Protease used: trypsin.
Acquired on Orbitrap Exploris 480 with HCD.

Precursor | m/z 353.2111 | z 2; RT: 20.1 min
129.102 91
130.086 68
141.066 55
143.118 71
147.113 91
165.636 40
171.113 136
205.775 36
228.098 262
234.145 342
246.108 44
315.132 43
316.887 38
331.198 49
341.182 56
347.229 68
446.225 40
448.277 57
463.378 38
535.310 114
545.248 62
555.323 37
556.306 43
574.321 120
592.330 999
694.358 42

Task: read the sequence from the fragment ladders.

In neutral form, the 2+ precursor at m/z 353.2111 has a mass of 704.408 Da.

y ions read from the C-terminal end; the starting point is water plus a proton (19.018):
y1 147.113: +128.095 = K
y2 234.145: +87.032 = S
y3 347.229: +113.084 = L/I
y4 448.277: +101.048 = T
y5 535.310: +87.033 = S
y6 592.330: +57.020 = G
Gap from the last y ion to MH+: 113.08 = L/I

Matched peptide: IGSTISK. Calculated mass: 704.407 Da. Note that the steps do not separate L from I.

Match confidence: 98%
Assignments: 147.113 (y1); 234.145 (y2); 347.229 (y3); 448.277 (y4); 535.310 (y5); 592.330 (y6); 171.113 (b2); 129.102 (y1-H2O); 130.086 (y1-NH3); 574.321 (y6-H2O); 341.182 (b4-H2O); 143.118 (a2); 228.098 (internal-GST-H2O); 246.108 (internal-GST)